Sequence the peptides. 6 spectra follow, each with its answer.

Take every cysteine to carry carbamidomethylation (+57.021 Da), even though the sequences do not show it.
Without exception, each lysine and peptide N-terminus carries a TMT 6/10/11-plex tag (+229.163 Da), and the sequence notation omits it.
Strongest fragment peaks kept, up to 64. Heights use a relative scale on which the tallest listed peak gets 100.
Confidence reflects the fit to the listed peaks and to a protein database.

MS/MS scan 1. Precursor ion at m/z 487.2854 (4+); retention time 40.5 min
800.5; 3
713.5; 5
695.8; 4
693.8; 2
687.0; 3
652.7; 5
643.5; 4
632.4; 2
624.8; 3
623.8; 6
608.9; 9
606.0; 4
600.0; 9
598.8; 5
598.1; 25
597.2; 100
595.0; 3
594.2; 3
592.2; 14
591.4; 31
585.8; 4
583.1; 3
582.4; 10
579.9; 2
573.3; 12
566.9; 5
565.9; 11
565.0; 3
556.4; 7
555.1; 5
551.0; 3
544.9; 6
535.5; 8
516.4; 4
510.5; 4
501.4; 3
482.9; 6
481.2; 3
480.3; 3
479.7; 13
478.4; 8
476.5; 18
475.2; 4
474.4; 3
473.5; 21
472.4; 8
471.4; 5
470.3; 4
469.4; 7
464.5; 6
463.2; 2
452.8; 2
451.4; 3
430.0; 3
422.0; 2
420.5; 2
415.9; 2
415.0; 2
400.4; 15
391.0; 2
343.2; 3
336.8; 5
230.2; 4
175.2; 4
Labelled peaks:
- y_1, 175.2
- b_1, 343.2
- y_3, 400.4
- b_5 2+, 473.5
- y_13 3+, 535.5
- b_13 3+, 591.4
- b_8-H2O 2+, 600.0
- b_8 2+, 608.9
Peptide: LKGTSPSSSSRPQR
Reliability: 99%

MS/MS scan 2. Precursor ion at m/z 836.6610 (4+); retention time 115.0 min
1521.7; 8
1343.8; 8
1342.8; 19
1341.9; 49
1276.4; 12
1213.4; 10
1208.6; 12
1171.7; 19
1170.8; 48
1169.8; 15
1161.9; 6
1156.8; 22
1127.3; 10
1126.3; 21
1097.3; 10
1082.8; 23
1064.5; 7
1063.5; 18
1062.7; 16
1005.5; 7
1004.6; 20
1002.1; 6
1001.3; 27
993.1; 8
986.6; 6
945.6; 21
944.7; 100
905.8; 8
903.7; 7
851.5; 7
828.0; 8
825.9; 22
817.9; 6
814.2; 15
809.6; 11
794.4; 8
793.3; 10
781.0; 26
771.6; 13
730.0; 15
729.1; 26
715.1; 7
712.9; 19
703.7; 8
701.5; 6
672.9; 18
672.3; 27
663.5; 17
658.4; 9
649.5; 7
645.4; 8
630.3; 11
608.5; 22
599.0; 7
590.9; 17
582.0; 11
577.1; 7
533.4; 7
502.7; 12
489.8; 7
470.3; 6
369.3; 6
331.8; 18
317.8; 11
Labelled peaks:
- b_3 2+, 331.8
- y_3, 369.3
- y_4, 470.3
- y_8 2+, 502.7
- b_2, 533.4
- b_8 2+, 590.9
- b_13 3+, 608.5
- y_5, 630.3
- b_3-NH3, 645.4
- b_9 2+, 672.3
- y_12 2+ or b_16 3+, 712.9
- b_10 2+, 729.1
- b_18 3+, 781.0
- y_6, 793.3
- b_21 3+, 905.8
- y_16 2+, 944.7
- y_17 2+, 1001.3
- y_8, 1004.6
- y_8 isotope, 1005.5
- y_18 2+, 1082.8
- b_17 2+, 1097.3
- y_19 2+, 1126.3
- y_20 2+, 1169.8
- b_18 2+, 1170.8
- y_10, 1208.6
- y_21 2+, 1213.4
- b_20 2+, 1276.4
- y_23 2+, 1341.9
- y_13, 1521.7
Peptide: RFEPCSSSYLPLRPSEGFPNYCTPPR
Reliability: 99%

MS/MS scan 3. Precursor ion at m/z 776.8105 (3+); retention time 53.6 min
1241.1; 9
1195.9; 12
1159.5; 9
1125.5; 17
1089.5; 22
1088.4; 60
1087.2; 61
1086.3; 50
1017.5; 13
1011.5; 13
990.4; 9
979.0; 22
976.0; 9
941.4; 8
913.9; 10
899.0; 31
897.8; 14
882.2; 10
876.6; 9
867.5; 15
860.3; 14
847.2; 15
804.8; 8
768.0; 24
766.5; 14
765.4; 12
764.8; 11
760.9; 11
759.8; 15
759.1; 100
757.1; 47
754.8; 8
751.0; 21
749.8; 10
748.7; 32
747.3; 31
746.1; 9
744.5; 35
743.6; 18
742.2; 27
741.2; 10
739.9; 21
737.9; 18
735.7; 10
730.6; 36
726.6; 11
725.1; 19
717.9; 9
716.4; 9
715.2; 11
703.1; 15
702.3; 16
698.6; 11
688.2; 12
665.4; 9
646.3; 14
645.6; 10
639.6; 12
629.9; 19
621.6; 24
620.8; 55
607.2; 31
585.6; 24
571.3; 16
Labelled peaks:
- b_5 2+, 585.6
- b_6 2+, 620.8
- b_9 2+, 726.6
- y_10, 1088.4
- y_10 isotope, 1089.5
- y_11, 1159.5
Peptide: KGKPAAPGGAGNTGTK
Reliability: 90%

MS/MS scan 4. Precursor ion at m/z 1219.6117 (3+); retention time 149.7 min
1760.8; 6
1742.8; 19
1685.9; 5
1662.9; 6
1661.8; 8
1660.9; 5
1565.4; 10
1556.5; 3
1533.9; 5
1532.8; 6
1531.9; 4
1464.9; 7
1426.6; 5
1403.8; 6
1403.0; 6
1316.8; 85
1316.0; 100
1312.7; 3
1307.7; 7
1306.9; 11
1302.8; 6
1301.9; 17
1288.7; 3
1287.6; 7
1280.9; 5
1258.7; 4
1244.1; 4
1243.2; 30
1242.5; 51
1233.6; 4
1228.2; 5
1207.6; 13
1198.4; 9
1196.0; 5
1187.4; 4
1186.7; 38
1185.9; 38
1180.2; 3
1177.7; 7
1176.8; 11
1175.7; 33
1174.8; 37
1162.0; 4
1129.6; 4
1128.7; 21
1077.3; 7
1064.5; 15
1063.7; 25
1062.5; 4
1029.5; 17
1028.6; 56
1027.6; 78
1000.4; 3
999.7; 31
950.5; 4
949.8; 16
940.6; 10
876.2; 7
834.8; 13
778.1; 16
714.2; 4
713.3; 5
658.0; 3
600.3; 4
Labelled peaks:
- b_9 2+, 600.3
- b_12 2+, 778.1
- b_13 2+, 834.8
- b_15-H2O 2+, 940.6
- b_15 2+ or y_25-H2O 3+, 949.8
- y_9, 1027.6
- y_9 isotope, 1028.6
- b_8, 1062.5
- b_17 2+, 1063.7
- y_10, 1174.8
- y_10 isotope, 1175.7
- b_19 2+, 1185.9
- b_20 2+, 1242.5
- y_11, 1287.6
- y_11 isotope, 1288.7
- b_10, 1312.7
- b_21 2+, 1316.0
- y_13, 1531.9
- y_27 2+, 1556.5
- y_14, 1660.9
- y_15-NH3, 1742.8
Peptide: QSTCSPGDHIIEITEVEEDLFPAETVELLR
Reliability: 90%

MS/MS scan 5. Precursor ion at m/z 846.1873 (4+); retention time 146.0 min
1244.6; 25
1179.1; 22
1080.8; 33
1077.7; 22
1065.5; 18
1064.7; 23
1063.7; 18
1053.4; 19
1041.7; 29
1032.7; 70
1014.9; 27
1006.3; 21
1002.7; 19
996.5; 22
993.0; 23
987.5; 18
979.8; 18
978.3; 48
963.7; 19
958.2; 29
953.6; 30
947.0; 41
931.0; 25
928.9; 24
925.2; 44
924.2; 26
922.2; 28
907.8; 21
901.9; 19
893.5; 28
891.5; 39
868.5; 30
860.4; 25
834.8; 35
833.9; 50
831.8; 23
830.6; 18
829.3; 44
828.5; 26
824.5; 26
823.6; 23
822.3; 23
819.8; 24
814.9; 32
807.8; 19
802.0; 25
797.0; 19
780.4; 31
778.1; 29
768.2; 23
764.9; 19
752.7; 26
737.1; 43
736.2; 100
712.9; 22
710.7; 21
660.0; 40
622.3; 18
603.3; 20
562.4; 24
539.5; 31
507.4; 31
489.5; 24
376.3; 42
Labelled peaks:
- y_1, 376.3
- y_2, 507.4
- y_10 2+, 712.9
- y_4, 780.4
- y_5-H2O, 893.5
- b_14-H2O 2+, 922.2
- b_14 2+, 931.0
- b_6, 978.3
- b_15 2+, 979.8
- y_16 2+, 1032.7
- b_7, 1077.7
Peptide: NFPDQFVQITDPTQPETIAVMSWMK
Reliability: 90%

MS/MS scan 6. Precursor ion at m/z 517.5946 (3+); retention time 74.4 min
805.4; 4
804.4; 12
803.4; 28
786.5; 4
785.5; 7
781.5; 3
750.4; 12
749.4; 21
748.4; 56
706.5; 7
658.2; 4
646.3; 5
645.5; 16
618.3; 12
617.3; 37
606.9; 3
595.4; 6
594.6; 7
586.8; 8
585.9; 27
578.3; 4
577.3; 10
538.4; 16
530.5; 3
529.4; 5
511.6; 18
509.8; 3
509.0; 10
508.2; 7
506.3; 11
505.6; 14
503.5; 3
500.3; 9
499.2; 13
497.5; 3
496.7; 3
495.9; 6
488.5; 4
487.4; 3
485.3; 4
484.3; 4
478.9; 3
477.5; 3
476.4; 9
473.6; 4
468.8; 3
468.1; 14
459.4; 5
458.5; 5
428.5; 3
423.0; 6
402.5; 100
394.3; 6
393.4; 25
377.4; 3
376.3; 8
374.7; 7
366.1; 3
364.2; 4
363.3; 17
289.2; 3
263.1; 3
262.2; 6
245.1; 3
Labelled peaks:
- y_2, 262.2
- y_3, 363.3
- y_3 isotope, 364.2
- y_7-H2O 2+, 393.4
- y_7 2+, 402.5
- y_8 2+, 468.1
- y_4, 476.4
- y_4 isotope, 477.5
- b_3-H2O, 484.3
- prec-H2O 3+, 511.6
- b_8 2+, 538.4
- y_5, 577.3
- y_5 isotope, 578.3
- b_9-H2O 2+, 585.9
- b_4, 617.3
- b_4 isotope, 618.3
- b_10 2+, 645.5
- y_6, 706.5
- b_5, 748.4
- b_5 isotope, 749.4
- y_7, 803.4
- y_7 isotope, 804.4
Peptide: NASDMPETITSR
Reliability: 99%

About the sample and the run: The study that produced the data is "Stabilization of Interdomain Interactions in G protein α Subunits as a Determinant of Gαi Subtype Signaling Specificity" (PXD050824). Origin (species): Homo sapiens. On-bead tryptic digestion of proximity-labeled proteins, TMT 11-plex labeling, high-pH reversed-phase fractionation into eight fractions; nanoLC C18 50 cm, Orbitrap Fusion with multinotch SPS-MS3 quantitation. Cleaved with trypsin. Spectra from Orbitrap Fusion, fragmentation method CID. Low-resolution MS/MS; allow 0.5 m/z on fragment masses.